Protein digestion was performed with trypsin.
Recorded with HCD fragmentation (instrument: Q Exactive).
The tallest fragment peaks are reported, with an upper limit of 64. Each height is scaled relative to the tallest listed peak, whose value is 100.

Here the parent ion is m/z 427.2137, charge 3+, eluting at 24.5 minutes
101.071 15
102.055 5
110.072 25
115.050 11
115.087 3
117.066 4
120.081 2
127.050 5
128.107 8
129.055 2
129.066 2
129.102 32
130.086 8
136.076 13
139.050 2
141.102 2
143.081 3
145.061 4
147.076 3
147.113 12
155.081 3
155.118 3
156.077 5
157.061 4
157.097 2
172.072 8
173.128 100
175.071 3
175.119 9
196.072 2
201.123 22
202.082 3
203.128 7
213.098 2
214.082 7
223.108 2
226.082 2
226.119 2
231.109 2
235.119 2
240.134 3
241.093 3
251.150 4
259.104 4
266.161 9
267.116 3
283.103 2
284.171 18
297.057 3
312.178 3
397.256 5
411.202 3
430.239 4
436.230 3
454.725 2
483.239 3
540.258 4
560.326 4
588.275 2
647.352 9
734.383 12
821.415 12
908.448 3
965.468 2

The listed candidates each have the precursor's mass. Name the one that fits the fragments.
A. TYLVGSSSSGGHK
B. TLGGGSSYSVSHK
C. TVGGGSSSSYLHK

The answer is C, TVGGGSSSSYLHK. b and y ions with a match: 2 for A, 2 for B and 12 for C.

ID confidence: 99%
Assignments: imm H (110.07), int. GG (115.05), int. GS-CO (117.07), int. GS-H2O (127.05), y1-H2O (129.10), y1-NH3 (130.09), imm Y (136.08), int. GS (145.06), int. SS-CO (147.08), y1 (147.11), int. SS-H2O (157.06), int. VG (157.10), int. GGG (172.07), a2 (173.13), int. SS (175.07), b2 (201.12), int. GGS (202.08), b3-H2O (240.13), int. LH (251.15), int. GGGS (259.10), y2-H2O (266.16), y2 (284.17), y3 (397.26), y8++ (454.73), y9++ (483.24), y11++ (540.26), y5 (647.35), y6 (734.38), y7 (821.42), y8 (908.45), y9 (965.47)